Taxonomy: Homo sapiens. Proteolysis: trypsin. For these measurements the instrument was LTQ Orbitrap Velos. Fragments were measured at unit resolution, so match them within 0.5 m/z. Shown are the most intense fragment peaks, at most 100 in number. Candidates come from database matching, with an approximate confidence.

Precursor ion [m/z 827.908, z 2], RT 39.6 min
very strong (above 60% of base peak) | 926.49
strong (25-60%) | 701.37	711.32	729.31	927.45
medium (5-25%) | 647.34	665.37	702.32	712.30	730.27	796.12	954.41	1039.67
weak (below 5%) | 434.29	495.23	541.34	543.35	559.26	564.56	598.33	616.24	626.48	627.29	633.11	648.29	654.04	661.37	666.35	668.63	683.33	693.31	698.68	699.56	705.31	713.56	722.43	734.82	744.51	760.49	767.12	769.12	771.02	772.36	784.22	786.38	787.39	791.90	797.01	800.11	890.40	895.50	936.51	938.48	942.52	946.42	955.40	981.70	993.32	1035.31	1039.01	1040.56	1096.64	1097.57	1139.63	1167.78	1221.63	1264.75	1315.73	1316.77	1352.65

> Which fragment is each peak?
b6-H2O at 541.34; y7 at 701.37; y7 isotope at 702.32; b8-H2O at 711.32; b8-H2O isotope at 712.30; b8 at 729.31; b8 isotope at 730.27; y16^2+ at 734.82; y8 at 772.36; y10 at 926.49; y10 isotope at 927.45; b11 at 954.41; b11 isotope at 955.40; y11 at 1039.67; y11 isotope at 1040.56; y12 at 1096.64; y12 isotope at 1097.57

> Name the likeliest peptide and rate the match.
GEM(ox)GPAGIPGAPGLMGAR
Confidence: confident, 99%

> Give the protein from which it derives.
Collagen alpha-1(III) chain (COL3A1, P02461), residues 396 to 413.